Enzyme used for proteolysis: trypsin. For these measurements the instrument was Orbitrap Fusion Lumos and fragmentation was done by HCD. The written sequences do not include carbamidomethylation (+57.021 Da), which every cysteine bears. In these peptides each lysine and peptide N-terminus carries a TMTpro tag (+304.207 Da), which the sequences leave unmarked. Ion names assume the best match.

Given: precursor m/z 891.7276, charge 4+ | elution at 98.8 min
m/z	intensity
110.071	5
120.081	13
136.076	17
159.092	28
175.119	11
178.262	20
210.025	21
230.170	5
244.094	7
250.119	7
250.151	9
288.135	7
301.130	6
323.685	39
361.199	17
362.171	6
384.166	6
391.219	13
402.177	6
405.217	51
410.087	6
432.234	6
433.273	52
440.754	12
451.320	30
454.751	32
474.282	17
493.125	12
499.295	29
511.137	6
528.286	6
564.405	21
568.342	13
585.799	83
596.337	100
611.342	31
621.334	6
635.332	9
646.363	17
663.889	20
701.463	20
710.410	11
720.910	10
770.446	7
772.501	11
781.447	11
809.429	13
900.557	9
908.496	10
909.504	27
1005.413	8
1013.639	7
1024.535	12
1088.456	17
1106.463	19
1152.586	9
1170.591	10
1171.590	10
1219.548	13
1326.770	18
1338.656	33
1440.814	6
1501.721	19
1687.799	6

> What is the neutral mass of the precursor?
A neutral mass of 3562.881 Da follows from (m/z − 1.00728) × 4.

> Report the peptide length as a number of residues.
26 residues.

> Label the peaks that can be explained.
110.071: immonium H; 120.081: immonium F; 136.076: immonium Y; 244.094: int. DQ; 250.151: b2++; 323.685: b3++; 362.171: int. VFD; 405.217: b4++; 451.320: y1; 454.751: b5++; 499.295: b2; 528.286: b6++; 564.405: y2; 585.799: b7++; 635.332: b8++; 646.363: b3; 663.889: y9++; 701.463: y3; 720.910: y10++; 770.446: y11++; 772.501: y4; 809.429: b4; 900.557: y5; 908.496: b5; 1013.639: y6; 1152.586: b7-H2O; 1170.591: b7; 1171.590: b7 M+1; 1326.770: y9; 1440.814: y10

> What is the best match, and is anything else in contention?
GHFYVFDVLDQDGNIVNPSEIQAHLK (99%)

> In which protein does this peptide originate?
Carnitine O-palmitoyltransferase 2, mitochondrial (Cpt2, P52825), residues 249 to 274.